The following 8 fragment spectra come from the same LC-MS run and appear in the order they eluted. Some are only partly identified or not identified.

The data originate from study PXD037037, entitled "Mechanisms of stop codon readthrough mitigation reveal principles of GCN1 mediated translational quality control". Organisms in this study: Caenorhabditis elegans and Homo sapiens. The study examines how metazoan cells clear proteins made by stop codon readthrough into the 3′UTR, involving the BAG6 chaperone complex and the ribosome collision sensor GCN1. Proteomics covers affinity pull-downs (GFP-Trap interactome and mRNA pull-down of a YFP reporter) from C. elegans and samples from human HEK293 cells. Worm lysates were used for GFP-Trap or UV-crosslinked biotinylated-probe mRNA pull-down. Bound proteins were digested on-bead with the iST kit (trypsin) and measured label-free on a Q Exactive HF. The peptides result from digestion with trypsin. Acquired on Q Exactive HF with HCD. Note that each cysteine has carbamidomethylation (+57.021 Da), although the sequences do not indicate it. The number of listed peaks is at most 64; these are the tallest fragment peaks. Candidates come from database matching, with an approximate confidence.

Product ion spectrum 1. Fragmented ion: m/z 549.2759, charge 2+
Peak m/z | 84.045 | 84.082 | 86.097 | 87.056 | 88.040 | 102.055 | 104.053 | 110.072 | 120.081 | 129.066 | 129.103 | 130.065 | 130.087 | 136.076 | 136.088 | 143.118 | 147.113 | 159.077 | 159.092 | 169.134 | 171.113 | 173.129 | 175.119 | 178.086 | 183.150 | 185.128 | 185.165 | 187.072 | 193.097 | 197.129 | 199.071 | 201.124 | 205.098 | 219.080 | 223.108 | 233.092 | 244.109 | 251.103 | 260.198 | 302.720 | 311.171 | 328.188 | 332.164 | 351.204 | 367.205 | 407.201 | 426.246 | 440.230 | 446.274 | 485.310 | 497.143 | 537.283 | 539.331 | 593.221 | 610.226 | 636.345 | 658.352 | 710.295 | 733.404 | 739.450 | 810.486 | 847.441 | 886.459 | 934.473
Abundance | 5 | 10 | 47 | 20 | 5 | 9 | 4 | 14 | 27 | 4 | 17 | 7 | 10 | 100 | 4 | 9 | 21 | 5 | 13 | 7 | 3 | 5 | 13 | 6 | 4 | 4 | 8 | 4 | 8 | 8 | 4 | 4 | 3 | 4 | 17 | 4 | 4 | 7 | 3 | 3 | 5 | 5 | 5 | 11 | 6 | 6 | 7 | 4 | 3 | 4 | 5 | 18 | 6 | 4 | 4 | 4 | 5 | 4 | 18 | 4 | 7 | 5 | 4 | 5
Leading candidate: YSNPVWGFK
Probability: 99%
Runners-up: n/a
Mods: none
Elemental formula: C54H72N12O13
Annotation:
| m/z | ion |
|---|---|
| 84.08 | K-NH3 immonium |
| 87.06 | N immonium |
| 120.08 | F immonium |
| 129.10 | y1-H2O |
| 130.09 | y1-NH3 |
| 136.08 | Y immonium |
| 147.11 | y1 |
| 159.09 | W immonium |
| 169.13 | internal-PV-CO |
| 197.13 | internal-PV |
| 205.10 | internal-GF |
| 223.11 | a2 |
| 233.09 | b2-H2O |
| 244.11 | internal-WG |
| 251.10 | b2 |
| 311.17 | internal-NPV |
| 351.20 | y3 |
| 367.21 | y6++ |
| 440.23 | internal-PVWG |
| 537.28 | y4 |
| 636.35 | y5 |
| 733.40 | y6 |
| 847.44 | y7 |
| 934.47 | y8 |

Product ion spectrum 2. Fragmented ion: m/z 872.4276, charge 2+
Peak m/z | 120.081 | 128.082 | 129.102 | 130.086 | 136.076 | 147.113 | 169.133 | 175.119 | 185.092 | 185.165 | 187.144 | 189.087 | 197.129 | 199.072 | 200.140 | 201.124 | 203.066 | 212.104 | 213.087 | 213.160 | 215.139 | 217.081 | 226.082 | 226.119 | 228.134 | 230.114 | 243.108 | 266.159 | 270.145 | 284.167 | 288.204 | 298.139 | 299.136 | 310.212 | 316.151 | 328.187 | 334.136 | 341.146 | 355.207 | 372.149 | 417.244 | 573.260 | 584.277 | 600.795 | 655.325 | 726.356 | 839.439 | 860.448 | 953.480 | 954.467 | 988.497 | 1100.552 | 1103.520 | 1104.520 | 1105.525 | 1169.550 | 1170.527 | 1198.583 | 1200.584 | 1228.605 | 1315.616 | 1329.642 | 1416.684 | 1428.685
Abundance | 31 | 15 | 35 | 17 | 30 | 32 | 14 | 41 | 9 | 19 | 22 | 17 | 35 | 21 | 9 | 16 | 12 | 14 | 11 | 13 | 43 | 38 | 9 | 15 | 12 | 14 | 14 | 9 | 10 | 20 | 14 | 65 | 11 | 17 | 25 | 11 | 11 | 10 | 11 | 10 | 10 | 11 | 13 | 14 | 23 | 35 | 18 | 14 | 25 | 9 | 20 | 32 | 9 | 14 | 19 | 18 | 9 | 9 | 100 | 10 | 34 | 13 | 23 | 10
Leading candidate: DTVLDPDQSENIEIR
Probability: 99%
Runners-up: n/a
Mods: none
Elemental formula: C72H118N20O30
Annotation:
| m/z | ion |
|---|---|
| 175.12 | y1 |
| 189.09 | a2 |
| 199.07 | b2-H2O |
| 217.08 | b2 |
| 288.20 | y2 |
| 298.14 | b3-H2O |
| 316.15 | b3 |
| 328.19 | internal-VLD |
| 341.15 | internal-PDQ |
| 417.24 | y3 |
| 600.80 | y10++ |
| 860.45 | y7 |
| 988.50 | y8 |
| 1103.52 | y9 |
| 1200.58 | y10 |
| 1315.62 | y11 |
| 1428.69 | y12 |
Likely co-fragmented peptide: LTLSTQFNLAANDAHK/2 at m/z 872.46, with y1 147.11, b2 215.14, y3 355.21, y5 584.28, y7 726.36, y8 839.44, y9 953.48, y10 1100.55, y11 1228.61, y13 1416.68

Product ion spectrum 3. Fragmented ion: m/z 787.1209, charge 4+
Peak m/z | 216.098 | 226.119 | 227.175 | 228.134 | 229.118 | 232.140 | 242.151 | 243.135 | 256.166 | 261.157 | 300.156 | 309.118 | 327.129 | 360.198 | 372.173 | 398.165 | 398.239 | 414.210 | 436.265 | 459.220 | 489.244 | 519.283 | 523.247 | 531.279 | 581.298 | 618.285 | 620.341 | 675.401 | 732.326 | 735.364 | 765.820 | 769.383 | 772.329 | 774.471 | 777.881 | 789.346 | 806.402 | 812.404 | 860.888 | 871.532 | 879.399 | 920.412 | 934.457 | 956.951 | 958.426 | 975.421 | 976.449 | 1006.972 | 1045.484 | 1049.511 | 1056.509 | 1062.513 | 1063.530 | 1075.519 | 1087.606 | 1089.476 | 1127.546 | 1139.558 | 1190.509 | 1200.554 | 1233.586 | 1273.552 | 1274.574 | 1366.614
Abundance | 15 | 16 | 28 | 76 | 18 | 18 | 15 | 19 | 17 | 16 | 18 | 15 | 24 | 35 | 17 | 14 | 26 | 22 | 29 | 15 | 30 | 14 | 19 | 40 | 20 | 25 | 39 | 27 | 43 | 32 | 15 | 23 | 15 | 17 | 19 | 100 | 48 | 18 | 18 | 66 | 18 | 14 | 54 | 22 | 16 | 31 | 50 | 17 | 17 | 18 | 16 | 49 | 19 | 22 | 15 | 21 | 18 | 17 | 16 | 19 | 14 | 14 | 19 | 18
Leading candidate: NIWANFTEEQHQEEVEVQQADTSERK
Probability: 90%
Runners-up: n/a
Mods: none
Elemental formula: C133H201N39O50
Annotation:
| m/z | ion |
|---|---|
| 228.13 | b2 |
| 414.21 | b3 |
| 459.22 | y8-NH3++ |
| 519.28 | y4 |
| 523.25 | y9-NH3++ |
| 581.30 | y10++ |
| 620.34 | y5 |
| 735.36 | y6 |
| 806.40 | y7 |
| 934.46 | y8 |
| 956.95 | y16++ |
| 958.43 | b8-H2O |
| 976.45 | b8 |
| 1045.48 | y9-NH3 |
| 1062.51 | y9 |
| 1200.55 | y20++ |
| 1366.61 | y23++ |

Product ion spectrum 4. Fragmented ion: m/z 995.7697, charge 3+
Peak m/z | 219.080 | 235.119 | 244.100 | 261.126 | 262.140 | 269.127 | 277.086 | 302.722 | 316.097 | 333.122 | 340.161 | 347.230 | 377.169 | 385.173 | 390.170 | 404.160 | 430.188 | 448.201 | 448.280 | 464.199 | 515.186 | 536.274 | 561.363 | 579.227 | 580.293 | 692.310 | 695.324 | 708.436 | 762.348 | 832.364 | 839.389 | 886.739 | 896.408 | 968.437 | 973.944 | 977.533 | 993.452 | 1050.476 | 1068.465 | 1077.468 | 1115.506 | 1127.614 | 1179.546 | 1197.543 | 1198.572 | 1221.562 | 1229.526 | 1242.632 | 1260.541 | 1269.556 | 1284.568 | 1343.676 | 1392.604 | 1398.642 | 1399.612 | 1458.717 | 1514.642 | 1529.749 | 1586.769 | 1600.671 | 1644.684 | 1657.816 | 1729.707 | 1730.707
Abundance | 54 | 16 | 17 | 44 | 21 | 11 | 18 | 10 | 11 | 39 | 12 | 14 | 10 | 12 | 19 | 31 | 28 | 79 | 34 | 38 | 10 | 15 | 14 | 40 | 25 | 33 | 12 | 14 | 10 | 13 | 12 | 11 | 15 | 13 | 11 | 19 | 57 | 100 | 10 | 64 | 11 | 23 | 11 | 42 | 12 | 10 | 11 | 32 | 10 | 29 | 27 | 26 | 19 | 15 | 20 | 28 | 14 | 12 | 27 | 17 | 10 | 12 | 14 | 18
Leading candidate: FYHPSEAPPISDHDYNFCIDYQNR
Probability: 90%
Runners-up: n/a
Mods: only the fixed ones
Elemental formula: C134H181N35O42S
Annotation:
| m/z | ion |
|---|---|
| 385.17 | internal-PSEA |
| 430.19 | b3-H2O |
| 448.20 | b3 |
| 580.29 | y4 |
| 695.32 | y5 |
| 832.36 | b7 |
| 968.44 | y7 |
| 1068.47 | y17-H2O++ |
| 1077.47 | y17++ |
| 1115.51 | y8 |
| 1229.53 | y9 |
| 1260.54 | y21-H2O++ |
| 1269.56 | y21++ |
| 1392.60 | y10 |
| 1644.68 | y12 |

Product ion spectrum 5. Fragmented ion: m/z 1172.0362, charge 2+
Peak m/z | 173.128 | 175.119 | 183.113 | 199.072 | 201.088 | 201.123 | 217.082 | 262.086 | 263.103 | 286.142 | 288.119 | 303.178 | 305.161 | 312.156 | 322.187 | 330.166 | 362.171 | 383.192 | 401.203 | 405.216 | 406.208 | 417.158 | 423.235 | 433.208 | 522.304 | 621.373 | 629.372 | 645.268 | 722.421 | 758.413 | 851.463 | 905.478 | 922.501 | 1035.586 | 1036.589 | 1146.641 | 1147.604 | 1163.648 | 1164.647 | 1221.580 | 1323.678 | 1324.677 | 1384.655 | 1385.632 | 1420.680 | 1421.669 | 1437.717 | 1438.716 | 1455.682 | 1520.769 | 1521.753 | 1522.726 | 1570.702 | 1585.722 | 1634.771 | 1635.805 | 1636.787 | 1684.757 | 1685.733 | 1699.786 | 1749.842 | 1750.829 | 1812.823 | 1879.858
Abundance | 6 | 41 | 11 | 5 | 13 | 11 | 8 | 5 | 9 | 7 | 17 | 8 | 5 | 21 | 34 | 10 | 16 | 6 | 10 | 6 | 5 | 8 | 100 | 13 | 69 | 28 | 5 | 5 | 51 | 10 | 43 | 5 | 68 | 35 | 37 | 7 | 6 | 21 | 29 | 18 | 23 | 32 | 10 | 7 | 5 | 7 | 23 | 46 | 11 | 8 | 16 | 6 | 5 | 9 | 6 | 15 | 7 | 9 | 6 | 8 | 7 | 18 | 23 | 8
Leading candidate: LSEAEDNM(ox)NCQLAETVVTFR
Probability: 99%
Runners-up: n/a
Mods: oxidation on M8
Elemental formula: C96H155N27O37S2
Annotation:
| m/z | ion |
|---|---|
| 173.13 | a2 |
| 175.12 | y1 |
| 183.11 | b2-H2O |
| 199.07 | internal-SE-H2O |
| 201.09 | internal-EA |
| 201.12 | b2 |
| 217.08 | internal-SE |
| 262.09 | internal-NM(ox) |
| 288.12 | internal-SEA |
| 305.16 | y2-NH3 |
| 312.16 | b3-H2O |
| 322.19 | y2 |
| 330.17 | b3 |
| 383.19 | b4-H2O |
| 401.20 | b4 |
| 406.21 | y3-NH3 |
| 423.24 | y3 |
| 522.30 | y4 |
| 621.37 | y5 |
| 645.27 | b6 |
| 722.42 | y6 |
| 851.46 | y7 |
| 905.48 | y8-NH3 |
| 922.50 | y8 |
| 1035.59 | y9 |
| 1036.59 | y9 13C |
| 1163.65 | y10 |
| 1164.65 | y10 13C |
| 1323.68 | y11 |
| 1324.68 | y11 13C |
| 1420.68 | y12-NH3 |
| 1437.72 | y12 |

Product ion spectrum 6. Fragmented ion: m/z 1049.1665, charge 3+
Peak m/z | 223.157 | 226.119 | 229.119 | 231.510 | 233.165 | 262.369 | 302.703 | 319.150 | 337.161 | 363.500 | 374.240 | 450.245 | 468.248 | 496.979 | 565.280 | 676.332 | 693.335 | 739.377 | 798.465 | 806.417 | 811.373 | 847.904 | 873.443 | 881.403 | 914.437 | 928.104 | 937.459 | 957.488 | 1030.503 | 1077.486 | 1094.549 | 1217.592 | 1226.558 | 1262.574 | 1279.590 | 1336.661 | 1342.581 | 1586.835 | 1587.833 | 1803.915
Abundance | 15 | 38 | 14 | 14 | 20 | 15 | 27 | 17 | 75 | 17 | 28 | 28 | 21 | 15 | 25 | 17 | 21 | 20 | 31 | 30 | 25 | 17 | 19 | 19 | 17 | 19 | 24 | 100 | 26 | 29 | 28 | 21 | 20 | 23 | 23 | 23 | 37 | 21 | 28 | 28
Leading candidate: AQHIDQLMEM(ox)EPQLEELHPDELENIK
Probability: 80%
Runners-up: AQHIDQLM(ox)EMEPQLEELHPDELENIK 5%
Annotation, taking the likeliest candidate:
| m/z | ion |
|---|---|
| 226.12 | internal-PQ |
| 229.12 | internal-ID |
| 319.15 | b3-H2O |
| 337.16 | b3 |
| 374.24 | y3 |
| 450.25 | b4 |
| 468.25 | internal-EPQL |
| 565.28 | b5 |
| 693.34 | b6 |
| 806.42 | b7 |
| 937.46 | b8 |
| 957.49 | y8 |
| 1094.55 | y9 |
| 1336.66 | y11 |
| 1342.58 | b11 |
| 1803.92 | y15 |

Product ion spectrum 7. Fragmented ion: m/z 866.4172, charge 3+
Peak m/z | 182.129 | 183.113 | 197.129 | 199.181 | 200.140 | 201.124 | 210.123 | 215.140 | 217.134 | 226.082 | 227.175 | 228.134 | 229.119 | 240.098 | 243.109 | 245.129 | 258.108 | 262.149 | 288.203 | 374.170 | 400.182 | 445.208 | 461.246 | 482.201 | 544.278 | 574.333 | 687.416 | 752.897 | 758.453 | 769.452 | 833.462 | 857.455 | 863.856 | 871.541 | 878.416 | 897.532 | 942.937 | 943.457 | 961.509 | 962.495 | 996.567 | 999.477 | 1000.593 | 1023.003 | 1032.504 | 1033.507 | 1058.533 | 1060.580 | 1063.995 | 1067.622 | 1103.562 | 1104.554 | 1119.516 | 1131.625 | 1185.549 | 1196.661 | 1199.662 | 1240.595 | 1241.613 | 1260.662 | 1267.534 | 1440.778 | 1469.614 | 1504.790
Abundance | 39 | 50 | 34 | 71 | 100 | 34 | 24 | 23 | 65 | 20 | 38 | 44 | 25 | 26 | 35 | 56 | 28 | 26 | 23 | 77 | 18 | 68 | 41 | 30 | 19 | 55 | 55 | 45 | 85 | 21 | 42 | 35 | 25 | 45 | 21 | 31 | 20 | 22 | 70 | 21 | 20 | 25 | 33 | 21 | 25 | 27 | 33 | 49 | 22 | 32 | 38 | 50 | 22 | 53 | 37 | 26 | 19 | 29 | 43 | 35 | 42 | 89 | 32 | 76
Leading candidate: (pyro)-QQNQADQERADMAQEIALLQASR
Probability: 99%
Runners-up: n/a
Mods: cyclisation to pyroglutamate on the N-terminus
Elemental formula: C105H173N35O40S
Annotation:
| m/z | ion |
|---|---|
| 240.10 | b2 |
| 245.13 | y2-NH3 |
| 262.15 | y2 |
| 461.25 | y4 |
| 482.20 | b4 |
| 574.33 | y5 |
| 687.42 | y6 |
| 758.45 | y7 |
| 863.86 | b15++ |
| 871.54 | y8 |
| 1000.59 | y9 |
| 1023.00 | y18++ |
| 1058.53 | y19++ |
| 1199.66 | y11 |
| 1267.53 | b11 |
| 1469.61 | b13 |
Likely co-fragmented peptide: QVPFEAVQAM(ox)DVILR/2 at m/z 866.46, with b2 228.13, y2 288.20, y7 833.46, y8 961.51, y9 1060.58, y10 1131.63, y11 1260.66, y13 1504.79

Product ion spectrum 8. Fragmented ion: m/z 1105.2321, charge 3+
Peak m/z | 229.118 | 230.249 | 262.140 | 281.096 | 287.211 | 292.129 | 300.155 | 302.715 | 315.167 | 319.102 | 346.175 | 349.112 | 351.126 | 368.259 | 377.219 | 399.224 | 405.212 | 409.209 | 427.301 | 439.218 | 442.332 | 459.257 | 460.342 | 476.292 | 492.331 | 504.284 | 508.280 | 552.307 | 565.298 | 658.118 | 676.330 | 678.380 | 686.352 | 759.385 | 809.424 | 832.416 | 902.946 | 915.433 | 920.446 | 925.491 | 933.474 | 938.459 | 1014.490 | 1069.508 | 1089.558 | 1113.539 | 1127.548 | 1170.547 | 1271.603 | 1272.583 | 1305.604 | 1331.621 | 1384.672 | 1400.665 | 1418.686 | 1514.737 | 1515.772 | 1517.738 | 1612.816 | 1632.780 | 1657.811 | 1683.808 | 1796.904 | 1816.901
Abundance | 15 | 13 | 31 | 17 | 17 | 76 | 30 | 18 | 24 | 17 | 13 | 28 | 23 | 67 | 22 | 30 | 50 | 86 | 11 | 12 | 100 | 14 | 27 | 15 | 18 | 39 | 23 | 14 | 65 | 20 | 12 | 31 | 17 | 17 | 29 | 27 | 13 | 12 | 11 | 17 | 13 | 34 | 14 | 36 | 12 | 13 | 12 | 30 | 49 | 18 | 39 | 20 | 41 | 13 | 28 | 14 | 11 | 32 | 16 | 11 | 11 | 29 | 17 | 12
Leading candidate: SGFLVGDGVTWADLVIADILTTMEMLGVFDK
Probability: 99%
Runners-up: n/a
Mods: none
Elemental formula: C151H237N33O46S2
Annotation:
| m/z | ion |
|---|---|
| 229.12 | internal-DL |
| 262.14 | y2 |
| 292.13 | b3 |
| 300.16 | internal-ADL |
| 377.22 | a4 |
| 399.22 | internal-ADLV |
| 405.21 | b4 |
| 409.21 | y3 |
| 504.28 | b5 |
| 508.28 | y4 |
| 565.30 | y5 |
| 676.33 | b7 |
| 678.38 | y6 |
| 809.42 | y7 |
| 832.42 | b9 |
| 920.45 | y8-H2O |
| 933.47 | b10 |
| 938.46 | y8 |
| 1069.51 | y9 |
| 1089.56 | y20-NH3++ |
| 1170.55 | y10 |
| 1271.60 | y11 |
| 1305.60 | b13 |
| 1384.67 | y12 |
| 1400.67 | b14-H2O |
| 1418.69 | b14 |
| 1517.74 | b15 |
| 1612.82 | y14 |
| 1683.81 | y15 |
| 1796.90 | y16 |
| 1816.90 | b18 |